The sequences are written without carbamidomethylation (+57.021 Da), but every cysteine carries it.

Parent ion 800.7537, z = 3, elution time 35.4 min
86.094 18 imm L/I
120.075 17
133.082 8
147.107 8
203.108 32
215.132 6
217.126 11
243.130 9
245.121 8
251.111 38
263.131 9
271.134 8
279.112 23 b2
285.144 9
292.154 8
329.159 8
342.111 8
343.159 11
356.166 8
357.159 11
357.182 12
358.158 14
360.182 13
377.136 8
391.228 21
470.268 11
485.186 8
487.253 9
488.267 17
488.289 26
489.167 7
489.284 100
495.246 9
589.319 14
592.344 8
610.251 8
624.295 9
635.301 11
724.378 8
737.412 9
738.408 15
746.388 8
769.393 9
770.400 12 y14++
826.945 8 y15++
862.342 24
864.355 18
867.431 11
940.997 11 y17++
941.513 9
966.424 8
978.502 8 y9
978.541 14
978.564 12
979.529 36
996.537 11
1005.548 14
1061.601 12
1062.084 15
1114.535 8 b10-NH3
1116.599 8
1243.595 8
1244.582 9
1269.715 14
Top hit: FMIQDLLGNVYKPLGNLSSYK
Reliability: 90%
PTMs: none
Formula: C111H174N26O31S
Monoisotopic mass: 2399.2559 Da
Error: -6.9 ppm
Bond coverage: 5 of 20
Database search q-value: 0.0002
Measured neutral mass: 2399.239 Da

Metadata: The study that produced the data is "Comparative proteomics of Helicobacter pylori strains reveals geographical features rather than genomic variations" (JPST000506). Recorded for this sample: organism: Helicobacter pylori. Protease for the digest: trypsin.